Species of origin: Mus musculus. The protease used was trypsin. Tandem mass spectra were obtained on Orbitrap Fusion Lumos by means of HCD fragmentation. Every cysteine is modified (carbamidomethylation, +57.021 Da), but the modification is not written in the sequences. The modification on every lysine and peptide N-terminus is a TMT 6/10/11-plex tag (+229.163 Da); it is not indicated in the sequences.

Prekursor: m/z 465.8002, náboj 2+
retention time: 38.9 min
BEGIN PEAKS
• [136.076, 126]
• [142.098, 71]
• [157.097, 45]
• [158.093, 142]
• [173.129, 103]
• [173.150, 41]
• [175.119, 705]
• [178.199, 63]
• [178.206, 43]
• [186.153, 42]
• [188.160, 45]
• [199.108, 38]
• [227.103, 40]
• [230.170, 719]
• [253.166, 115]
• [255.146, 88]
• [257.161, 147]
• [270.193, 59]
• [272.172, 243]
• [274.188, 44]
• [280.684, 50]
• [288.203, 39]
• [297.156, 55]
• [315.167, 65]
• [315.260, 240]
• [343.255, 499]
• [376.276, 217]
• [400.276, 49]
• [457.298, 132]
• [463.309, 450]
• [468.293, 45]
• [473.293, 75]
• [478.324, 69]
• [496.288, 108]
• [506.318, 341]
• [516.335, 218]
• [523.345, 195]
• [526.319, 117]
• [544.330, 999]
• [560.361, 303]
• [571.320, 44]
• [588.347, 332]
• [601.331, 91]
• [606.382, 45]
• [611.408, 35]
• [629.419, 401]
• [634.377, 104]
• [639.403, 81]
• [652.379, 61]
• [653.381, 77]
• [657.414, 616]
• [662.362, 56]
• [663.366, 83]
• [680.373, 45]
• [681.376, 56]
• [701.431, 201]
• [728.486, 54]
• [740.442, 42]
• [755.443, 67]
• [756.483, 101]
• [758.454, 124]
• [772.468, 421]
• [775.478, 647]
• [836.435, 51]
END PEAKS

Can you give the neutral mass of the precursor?
Subtract 1.00728 from the m/z and multiply the result by 2: 929.586 Da.

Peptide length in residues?
Length: 7 residues.

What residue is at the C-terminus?
It is arginine (R).

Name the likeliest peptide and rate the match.
LGGSIVR
Est. probability: 99%

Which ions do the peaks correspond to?
175.119: y1, 274.188: y2, 588.347: y6, 343.255: b1, 400.276: b2, 457.298: b3, 544.330: b4, 657.414: b5, 756.483: b6, 158.093: y1-NH3, 257.161: y2-NH3, 571.320: y6-NH3, 526.319: b4-H2O, 639.403: b5-H2O, 315.260: a1, 516.335: a4, 629.419: a5, 728.486: a6, 315.167: int GGSI, 230.170: cleaved tag

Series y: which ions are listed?
y1, y2 and y6.

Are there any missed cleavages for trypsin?
No.

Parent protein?
Selenium-binding protein 2 (Selenbp2, Q63836), residues 351 to 357; it is shared, with other genes numbering 1.